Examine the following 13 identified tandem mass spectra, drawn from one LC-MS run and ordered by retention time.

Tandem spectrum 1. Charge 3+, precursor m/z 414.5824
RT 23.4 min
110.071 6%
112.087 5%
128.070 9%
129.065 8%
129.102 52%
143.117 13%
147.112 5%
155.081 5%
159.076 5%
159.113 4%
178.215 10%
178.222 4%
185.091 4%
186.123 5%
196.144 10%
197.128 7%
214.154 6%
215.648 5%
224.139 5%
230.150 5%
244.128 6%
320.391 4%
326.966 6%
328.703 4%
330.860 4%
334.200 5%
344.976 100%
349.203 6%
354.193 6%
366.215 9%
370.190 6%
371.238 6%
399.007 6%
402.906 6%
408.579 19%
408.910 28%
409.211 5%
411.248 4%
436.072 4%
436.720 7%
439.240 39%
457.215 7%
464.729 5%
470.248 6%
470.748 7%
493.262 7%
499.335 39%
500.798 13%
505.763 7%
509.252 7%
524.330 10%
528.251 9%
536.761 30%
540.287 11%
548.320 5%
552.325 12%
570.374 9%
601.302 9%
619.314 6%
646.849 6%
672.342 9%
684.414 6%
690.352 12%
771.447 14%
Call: QLTKSNAPRVK, probability 0.99
Modified residues: none
Elemental formula: C53H96N18O16
Monoisotopic mass: 1240.7252 Da
What each peak is: 147.112 [y_1], 499.335 [y_4], 570.374 [y_5], 684.414 [y_6], 771.447 [y_7], 500.798 [y_9++], 548.320 [b_10++], 129.102 [y_1-H2O], 334.200 [y_6-NH3++], 224.139 [b_2-H2O], 214.154 [a_2], 408.579 [p-H2O+++], 408.910 [p-NH3+++], 439.240 [internal NAPR], 112.087 [immonium R-NH3]

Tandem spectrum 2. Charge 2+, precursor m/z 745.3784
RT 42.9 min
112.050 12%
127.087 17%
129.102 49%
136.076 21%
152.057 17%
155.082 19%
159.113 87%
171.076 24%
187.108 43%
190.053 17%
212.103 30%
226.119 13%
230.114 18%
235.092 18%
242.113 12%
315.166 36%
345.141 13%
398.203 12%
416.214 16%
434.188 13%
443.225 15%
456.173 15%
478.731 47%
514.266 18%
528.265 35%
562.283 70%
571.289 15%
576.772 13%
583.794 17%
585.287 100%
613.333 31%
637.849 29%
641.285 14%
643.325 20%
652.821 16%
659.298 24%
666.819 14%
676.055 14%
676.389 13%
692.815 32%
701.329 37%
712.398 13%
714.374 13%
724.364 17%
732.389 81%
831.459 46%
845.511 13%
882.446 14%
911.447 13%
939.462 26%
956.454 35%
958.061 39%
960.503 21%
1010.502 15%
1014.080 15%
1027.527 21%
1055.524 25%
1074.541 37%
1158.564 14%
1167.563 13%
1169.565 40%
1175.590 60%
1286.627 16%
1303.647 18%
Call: SVQTNEVGLKQADT, probability 0.99
Modified residues: none
Elemental formula: C61H104N18O25
Monoisotopic mass: 1488.7420 Da
Protein's organism: Homo sapiens
What each peak is: 235.092 [y_2], 434.188 [y_4], 562.283 [y_5], 732.389 [y_7], 831.459 [y_8], 960.503 [y_9], 1074.541 [y_10], 1175.590 [y_11], 1303.647 [y_12], 187.108 [b_2], 315.166 [b_3], 416.214 [b_4], 659.298 [b_6], 714.374 [y_7-H2O], 1158.564 [y_11-NH3], 1286.627 [y_12-NH3], 643.325 [y_12-H2O++], 398.203 [b_4-H2O], 641.285 [b_6-H2O], 911.447 [b_9-NH3], 159.113 [a_2], 212.103 [internal QT-H2O], 230.114 [internal QT], 345.141 [internal TNE], 443.225 [internal VQTN]

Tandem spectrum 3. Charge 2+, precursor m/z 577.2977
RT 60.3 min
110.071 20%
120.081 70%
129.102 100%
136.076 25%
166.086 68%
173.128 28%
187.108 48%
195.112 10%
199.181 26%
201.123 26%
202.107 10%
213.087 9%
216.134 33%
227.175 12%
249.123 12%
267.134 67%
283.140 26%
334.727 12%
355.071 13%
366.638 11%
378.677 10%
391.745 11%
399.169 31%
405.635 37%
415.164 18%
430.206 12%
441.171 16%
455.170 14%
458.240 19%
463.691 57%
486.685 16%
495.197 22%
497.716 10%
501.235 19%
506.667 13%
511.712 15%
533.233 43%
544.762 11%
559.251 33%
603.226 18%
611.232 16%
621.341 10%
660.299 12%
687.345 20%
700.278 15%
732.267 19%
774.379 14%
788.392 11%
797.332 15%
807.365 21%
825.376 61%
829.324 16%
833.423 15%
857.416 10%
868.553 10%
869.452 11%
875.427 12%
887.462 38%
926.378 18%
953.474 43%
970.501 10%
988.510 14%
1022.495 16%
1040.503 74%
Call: ISKPGQFETF, probability 0.99
Modified residues: none
Elemental formula: C54H80N12O16
Monoisotopic mass: 1152.5815 Da
Protein's organism: Homo sapiens
What each peak is: 166.086 [y_1], 267.134 [y_2], 825.376 [y_7], 953.474 [y_8], 1040.503 [y_9], 201.123 [b_2], 887.462 [b_8], 988.510 [b_9], 249.123 [y_2-H2O], 807.365 [y_7-H2O], 1022.495 [y_9-H2O], 869.452 [b_8-H2O], 970.501 [b_9-H2O], 173.128 [a_2], 283.140 [internal PGQ], 430.206 [internal PGQF], 559.251 [internal PGQFE], 660.299 [internal PGQFET], 120.081 [immonium F]

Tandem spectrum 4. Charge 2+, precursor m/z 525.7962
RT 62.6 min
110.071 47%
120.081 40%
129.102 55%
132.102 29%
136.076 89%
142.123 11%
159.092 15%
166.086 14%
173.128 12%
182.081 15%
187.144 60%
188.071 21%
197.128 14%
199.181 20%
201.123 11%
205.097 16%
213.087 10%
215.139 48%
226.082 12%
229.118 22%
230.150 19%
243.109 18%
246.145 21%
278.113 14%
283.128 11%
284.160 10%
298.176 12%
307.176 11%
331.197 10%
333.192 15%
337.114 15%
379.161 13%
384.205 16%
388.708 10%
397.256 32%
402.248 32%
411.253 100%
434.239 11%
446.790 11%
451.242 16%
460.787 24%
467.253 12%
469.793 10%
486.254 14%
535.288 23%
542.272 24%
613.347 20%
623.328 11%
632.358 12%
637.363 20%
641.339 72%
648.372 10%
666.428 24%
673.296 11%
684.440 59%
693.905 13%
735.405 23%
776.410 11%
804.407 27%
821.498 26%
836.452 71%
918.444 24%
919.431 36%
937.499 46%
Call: ITTSLTTKW, probability 0.99
Modified residues: none
Elemental formula: C48H79N11O15
Monoisotopic mass: 1049.5757 Da
Protein's organism: Homo sapiens
What each peak is: 205.097 [y_1], 333.192 [y_2], 434.239 [y_3], 535.288 [y_4], 648.372 [y_5], 735.405 [y_6], 836.452 [y_7], 937.499 [y_8], 215.139 [b_2], 197.128 [b_2-H2O], 298.176 [b_3-H2O], 187.144 [a_2], 331.197 [internal TTK], 159.092 [immonium W]

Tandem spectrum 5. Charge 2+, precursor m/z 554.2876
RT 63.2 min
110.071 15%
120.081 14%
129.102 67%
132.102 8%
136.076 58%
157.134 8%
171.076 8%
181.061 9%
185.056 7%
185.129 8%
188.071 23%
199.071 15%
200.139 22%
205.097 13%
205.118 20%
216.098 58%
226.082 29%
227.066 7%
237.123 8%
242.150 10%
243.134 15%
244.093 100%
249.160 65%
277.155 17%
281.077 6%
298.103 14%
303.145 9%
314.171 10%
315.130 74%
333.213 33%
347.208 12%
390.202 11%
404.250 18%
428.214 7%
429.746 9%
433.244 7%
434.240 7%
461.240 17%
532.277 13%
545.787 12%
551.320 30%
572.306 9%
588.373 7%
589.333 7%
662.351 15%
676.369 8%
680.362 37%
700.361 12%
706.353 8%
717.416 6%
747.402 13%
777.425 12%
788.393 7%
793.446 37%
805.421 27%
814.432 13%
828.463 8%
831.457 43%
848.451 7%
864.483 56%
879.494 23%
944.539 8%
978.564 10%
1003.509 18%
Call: NEALEFAKSV, probability 0.99
Modified residues: none
Elemental formula: C49H78N12O17
Monoisotopic mass: 1106.5608 Da
Protein's organism: Homo sapiens
What each peak is: 205.118 [y_2], 333.213 [y_3], 404.250 [y_4], 551.320 [y_5], 680.362 [y_6], 793.446 [y_7], 864.483 [y_8], 244.093 [b_2], 315.130 [b_3], 428.214 [b_4], 662.351 [y_6-H2O], 226.082 [b_2-H2O], 227.066 [b_2-NH3], 298.103 [b_3-NH3], 216.098 [a_2], 157.134 [internal AL-CO], 185.129 [internal AL], 200.139 [internal AK], 243.134 [internal LE], 314.171 [internal EAL], 347.208 [internal FAK], 390.202 [internal LEF], 434.240 [internal FAKS], 461.240 [internal ALEF], 120.081 [immonium F]

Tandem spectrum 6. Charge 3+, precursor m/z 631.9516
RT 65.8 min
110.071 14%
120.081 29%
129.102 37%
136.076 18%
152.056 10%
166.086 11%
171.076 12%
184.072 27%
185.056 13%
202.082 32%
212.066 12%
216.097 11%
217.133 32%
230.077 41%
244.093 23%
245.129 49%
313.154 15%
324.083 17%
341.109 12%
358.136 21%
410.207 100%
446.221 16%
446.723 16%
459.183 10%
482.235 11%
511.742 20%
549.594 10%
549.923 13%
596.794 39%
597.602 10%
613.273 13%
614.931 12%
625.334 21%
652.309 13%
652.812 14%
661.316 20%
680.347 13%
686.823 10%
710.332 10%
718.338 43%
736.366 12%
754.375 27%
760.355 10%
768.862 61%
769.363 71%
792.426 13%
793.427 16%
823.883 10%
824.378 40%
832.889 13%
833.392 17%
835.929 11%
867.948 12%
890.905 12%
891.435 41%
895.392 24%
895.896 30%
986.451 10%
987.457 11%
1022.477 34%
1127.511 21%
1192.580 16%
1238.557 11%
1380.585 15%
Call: NDQTNEGIMHESKPFF, probability 0.99
Modified residues: none
Elemental formula: C82H120N22O28S
Monoisotopic mass: 1892.8363 Da
Protein's organism: Homo sapiens
What each peak is: 166.086 [y_1], 313.154 [y_2], 410.207 [y_3], 625.334 [y_5], 754.375 [y_6], 891.435 [y_7], 446.221 [y_7++], 1022.477 [y_8], 511.742 [y_8++], 1192.580 [y_10], 596.794 [y_10++], 661.316 [y_11++], 718.338 [y_12++], 768.862 [y_13++], 832.889 [y_14++], 230.077 [b_2], 358.136 [b_3], 459.183 [b_4], 736.366 [y_6-H2O], 652.309 [y_11-H2O++], 823.883 [y_14-H2O++], 824.378 [y_14-NH3++], 212.066 [b_2-H2O], 341.109 [b_3-NH3], 202.082 [a_2], 216.097 [internal TN], 217.133 [internal PF-CO], 244.093 [internal DQ], 245.129 [internal PF], 482.235 [internal HESK], 110.071 [immonium H], 120.081 [immonium F], 446.723 [y_7++ isotope], 652.812 [y_11-H2O++ isotope], 769.363 [y_13++ isotope], 833.392 [y_14++ isotope]

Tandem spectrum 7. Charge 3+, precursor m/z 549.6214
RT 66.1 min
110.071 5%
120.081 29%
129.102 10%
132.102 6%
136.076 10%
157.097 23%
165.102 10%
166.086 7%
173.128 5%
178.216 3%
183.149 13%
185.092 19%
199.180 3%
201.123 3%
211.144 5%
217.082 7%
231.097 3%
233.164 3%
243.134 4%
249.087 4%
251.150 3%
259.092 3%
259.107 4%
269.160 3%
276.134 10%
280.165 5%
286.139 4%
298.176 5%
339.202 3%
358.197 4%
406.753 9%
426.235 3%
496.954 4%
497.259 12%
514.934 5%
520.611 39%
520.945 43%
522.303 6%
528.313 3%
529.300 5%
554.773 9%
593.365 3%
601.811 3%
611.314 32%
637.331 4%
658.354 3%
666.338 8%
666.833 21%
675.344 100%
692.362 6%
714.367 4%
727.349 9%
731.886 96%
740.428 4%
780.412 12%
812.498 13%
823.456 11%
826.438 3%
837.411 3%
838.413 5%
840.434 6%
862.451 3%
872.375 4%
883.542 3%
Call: SPLQIDRAEDRSIF, probability 0.99
Modified residues: none
Elemental formula: C71H115N21O24
Monoisotopic mass: 1645.8424 Da
Protein's organism: Homo sapiens
What each peak is: 166.086 [y_1], 522.303 [y_4], 637.331 [y_5], 837.411 [y_7], 497.259 [y_8++], 554.773 [y_9++], 611.314 [y_10++], 675.344 [y_11++], 731.886 [y_12++], 780.412 [y_13++], 520.611 [y_13+++], 185.092 [b_2], 298.176 [b_3], 426.235 [b_4], 666.338 [y_11-H2O++], 666.833 [y_11-NH3++], 280.165 [b_3-H2O], 157.097 [a_2], 173.128 [internal SI-CO], 183.149 [internal PL-CO], 201.123 [internal SI], 211.144 [internal PL], 339.202 [internal PLQ], 120.081 [immonium F], 520.945 [y_13+++ isotope]

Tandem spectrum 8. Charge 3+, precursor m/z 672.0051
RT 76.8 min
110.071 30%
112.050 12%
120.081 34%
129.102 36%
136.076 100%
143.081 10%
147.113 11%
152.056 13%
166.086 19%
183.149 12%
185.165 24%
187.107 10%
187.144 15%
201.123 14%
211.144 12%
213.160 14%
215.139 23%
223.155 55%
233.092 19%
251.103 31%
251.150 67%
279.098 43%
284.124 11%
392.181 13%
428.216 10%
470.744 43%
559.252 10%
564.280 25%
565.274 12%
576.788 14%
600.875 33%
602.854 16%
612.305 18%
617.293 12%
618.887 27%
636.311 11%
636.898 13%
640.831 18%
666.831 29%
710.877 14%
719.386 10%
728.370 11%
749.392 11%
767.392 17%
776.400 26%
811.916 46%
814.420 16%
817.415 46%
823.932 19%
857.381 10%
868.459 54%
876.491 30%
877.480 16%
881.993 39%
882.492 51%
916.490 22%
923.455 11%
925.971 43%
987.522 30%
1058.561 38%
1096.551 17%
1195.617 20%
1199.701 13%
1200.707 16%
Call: YDLADQLHAAVGASRAAVDA, probability 0.90
Modified residues: none
Elemental formula: C86H136N26O30
Monoisotopic mass: 2012.9916 Da
Protein's organism: Homo sapiens
What each peak is: 817.415 [y_9], 916.490 [y_10], 987.522 [y_11], 1058.561 [y_12], 1195.617 [y_13], 776.400 [y_16++], 811.916 [y_17++], 868.459 [y_18++], 925.971 [y_19++], 279.098 [b_2], 392.181 [b_3], 428.216 [y_5-H2O], 767.392 [y_16-H2O++], 251.103 [a_2], 110.071 [immonium H], 136.076 [immonium Y]

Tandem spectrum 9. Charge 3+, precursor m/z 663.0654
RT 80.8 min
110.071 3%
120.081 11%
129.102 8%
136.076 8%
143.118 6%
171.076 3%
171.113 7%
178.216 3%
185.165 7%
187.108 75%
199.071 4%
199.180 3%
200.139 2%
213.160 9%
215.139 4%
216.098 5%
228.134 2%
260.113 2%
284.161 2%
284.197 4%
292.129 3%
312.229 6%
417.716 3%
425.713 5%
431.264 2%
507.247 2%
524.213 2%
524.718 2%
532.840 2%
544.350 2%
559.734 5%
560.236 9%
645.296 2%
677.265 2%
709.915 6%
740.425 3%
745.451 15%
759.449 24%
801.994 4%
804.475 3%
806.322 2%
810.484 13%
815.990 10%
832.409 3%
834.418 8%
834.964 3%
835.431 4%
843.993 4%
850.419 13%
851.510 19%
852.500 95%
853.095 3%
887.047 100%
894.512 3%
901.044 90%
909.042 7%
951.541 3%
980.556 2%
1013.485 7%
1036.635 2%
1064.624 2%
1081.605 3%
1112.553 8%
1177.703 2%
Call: GLLPGARGTQLLPRLTGVPA, probability 0.90
Modified residues: none
Elemental formula: C89H155N27O24
Monoisotopic mass: 1986.1738 Da
Protein's organism: Homo sapiens
What each peak is: 187.108 [y_2], 810.484 [y_8], 852.500 [y_17++], 909.042 [y_18++], 171.113 [b_2], 284.197 [b_3], 951.541 [b_10], 1064.624 [b_11], 1177.703 [b_12], 851.510 [b_17++], 901.044 [b_18++], 843.993 [y_17-NH3++], 143.118 [a_2], 215.139 [internal LT]

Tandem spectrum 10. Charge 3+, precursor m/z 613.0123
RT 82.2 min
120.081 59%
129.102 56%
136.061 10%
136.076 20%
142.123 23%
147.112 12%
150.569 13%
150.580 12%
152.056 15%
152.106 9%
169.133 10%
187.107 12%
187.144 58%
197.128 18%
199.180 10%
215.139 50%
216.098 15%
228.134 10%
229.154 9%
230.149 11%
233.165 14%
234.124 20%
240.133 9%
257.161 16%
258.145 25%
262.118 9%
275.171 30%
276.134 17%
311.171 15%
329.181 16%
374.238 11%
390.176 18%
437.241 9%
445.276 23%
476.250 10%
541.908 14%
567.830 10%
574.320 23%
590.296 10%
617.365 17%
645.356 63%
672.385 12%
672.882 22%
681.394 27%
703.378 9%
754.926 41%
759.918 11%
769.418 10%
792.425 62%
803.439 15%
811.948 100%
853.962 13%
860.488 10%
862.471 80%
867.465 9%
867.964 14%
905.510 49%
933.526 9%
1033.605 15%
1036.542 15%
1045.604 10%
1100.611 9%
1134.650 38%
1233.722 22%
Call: LTNFQVTKLFAEAVQK, probability 0.99
Modified residues: none
Elemental formula: C85H137N21O24
Monoisotopic mass: 1836.0145 Da
Protein's organism: Homo sapiens
What each peak is: 147.112 [y_1], 275.171 [y_2], 374.238 [y_3], 445.276 [y_4], 574.320 [y_5], 645.356 [y_6], 792.425 [y_7], 905.510 [y_8], 1033.605 [y_9], 1134.650 [y_10], 567.830 [y_10++], 1233.722 [y_11], 617.365 [y_11++], 681.394 [y_12++], 754.926 [y_13++], 811.948 [y_14++], 862.471 [y_15++], 215.139 [b_2], 329.181 [b_3], 476.250 [b_4], 703.378 [b_6], 1045.604 [b_9], 129.102 [y_1-H2O], 257.161 [y_2-H2O], 258.145 [y_2-NH3], 672.385 [y_12-H2O++], 672.882 [y_12-NH3++], 803.439 [y_14-NH3++], 853.962 [y_15-NH3++], 197.128 [b_2-H2O], 311.171 [b_3-H2O], 187.144 [a_2], 216.098 [internal TN], 228.134 [internal QV], 230.149 [internal TK], 234.124 [internal NF-CO], 262.118 [internal NF], 276.134 [internal FQ], 390.176 [internal NFQ], 120.081 [immonium F]

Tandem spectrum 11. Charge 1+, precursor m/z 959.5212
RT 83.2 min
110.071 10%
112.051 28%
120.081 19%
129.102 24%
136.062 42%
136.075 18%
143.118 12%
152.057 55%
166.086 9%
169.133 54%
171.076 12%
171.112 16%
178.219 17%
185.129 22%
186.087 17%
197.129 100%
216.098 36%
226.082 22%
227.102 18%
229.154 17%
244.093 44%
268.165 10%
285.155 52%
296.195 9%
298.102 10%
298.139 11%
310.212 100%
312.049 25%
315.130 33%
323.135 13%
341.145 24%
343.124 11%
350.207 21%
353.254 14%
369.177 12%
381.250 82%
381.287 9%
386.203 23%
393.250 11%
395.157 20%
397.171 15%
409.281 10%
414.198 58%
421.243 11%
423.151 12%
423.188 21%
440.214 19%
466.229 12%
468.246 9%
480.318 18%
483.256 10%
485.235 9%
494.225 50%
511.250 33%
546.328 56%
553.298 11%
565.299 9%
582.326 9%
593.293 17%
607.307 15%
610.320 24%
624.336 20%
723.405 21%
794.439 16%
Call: VANEPVLAF, probability 0.99
Modified residues: none
Elemental formula: C45H70N10O13
Monoisotopic mass: 958.5124 Da
Protein's organism: Homo sapiens
What each peak is: 166.086 [y_1], 350.207 [y_3], 546.328 [y_5], 171.112 [b_2], 285.155 [b_3], 414.198 [b_4], 511.250 [b_5], 610.320 [b_6], 723.405 [b_7], 794.439 [b_8], 397.171 [b_4-NH3], 494.225 [b_5-NH3], 593.293 [b_6-NH3], 143.118 [a_2], 386.203 [a_4], 483.256 [a_5], 582.326 [a_6], 310.212 [internal PVL], 315.130 [internal ANE], 323.135 [internal NEP-H2O], 341.145 [internal NEP], 381.250 [internal PVLA], 440.214 [internal NEPV], 120.081 [immonium F]

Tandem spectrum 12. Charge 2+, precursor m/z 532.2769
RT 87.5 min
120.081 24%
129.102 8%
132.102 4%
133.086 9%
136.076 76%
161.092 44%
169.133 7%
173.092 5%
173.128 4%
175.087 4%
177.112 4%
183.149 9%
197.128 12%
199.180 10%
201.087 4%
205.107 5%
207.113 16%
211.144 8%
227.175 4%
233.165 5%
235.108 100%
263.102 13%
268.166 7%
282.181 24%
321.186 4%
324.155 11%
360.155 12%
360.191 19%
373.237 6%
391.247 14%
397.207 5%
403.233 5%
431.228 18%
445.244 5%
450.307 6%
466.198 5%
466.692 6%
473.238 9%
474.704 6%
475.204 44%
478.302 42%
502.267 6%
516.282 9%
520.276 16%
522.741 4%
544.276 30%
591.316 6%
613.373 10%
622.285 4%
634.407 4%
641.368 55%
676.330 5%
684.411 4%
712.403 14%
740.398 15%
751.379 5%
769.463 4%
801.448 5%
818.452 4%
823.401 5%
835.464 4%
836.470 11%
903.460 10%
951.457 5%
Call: DFPIAPVYAA, probability 0.99
Modified residues: none
Elemental formula: C52H74N10O14
Monoisotopic mass: 1062.5386 Da
Protein's organism: Homo sapiens
What each peak is: 161.092 [y_2], 324.155 [y_3], 520.276 [y_5], 591.316 [y_6], 801.448 [y_8], 263.102 [b_2], 360.155 [b_3], 473.238 [b_4], 544.276 [b_5], 740.398 [b_7], 903.460 [b_8], 235.108 [a_2], 445.244 [a_4], 516.282 [a_5], 712.403 [a_7], 169.133 [internal PV-CO], 183.149 [internal PI-CO], 197.128 [internal PV], 211.144 [internal PI], 268.166 [internal APV], 282.181 [internal PIA], 360.191 [internal PVY], 431.228 [internal APVY], 478.302 [internal PIAPV], 641.368 [internal PIAPVY], 120.081 [immonium F], 136.076 [immonium Y]

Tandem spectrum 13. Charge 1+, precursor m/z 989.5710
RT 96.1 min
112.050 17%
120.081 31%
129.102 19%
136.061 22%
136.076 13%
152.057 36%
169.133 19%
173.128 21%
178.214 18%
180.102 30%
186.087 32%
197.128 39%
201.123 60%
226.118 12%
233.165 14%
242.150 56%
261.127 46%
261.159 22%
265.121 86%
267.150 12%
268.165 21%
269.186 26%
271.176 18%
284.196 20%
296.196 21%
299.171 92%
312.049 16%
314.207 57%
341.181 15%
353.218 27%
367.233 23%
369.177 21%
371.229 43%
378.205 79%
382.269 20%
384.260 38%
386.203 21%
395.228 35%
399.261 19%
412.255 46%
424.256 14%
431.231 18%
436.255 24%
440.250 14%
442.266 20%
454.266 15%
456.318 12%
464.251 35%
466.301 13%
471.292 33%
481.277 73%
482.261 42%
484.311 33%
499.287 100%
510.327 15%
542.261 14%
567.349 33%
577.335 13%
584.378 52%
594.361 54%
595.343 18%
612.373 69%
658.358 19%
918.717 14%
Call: SLLQGIIM(+15.99)V, probability 0.99
Modified residues: oxidation on M8
Elemental formula: C44H80N10O13S
Monoisotopic mass: 988.5627 Da
Protein's organism: Homo sapiens
What each peak is: 265.121 [y_2], 378.205 [y_3], 201.123 [b_2], 314.207 [b_3], 442.266 [b_4], 499.287 [b_5], 612.373 [b_6], 484.311 [y_5-CH4SO], 424.256 [b_4-H2O], 481.277 [b_5-H2O], 482.261 [b_5-NH3], 594.361 [b_6-H2O], 595.343 [b_6-NH3], 173.128 [a_2], 471.292 [a_5], 584.378 [a_6], 284.196 [internal GII], 299.171 [internal LQG], 412.255 [internal LLQG], 431.231 [internal GIIM(+15.99)]

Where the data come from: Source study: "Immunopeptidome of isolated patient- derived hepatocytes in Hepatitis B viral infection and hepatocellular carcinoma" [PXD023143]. Biological source: Homo sapiens. Experimental condition: extract: HLA-I bound peptides (immunoprecipitation). Note that the peptides were measured with no protease digestion. Fragmentation: HCD; instrument: Orbitrap Fusion Lumos.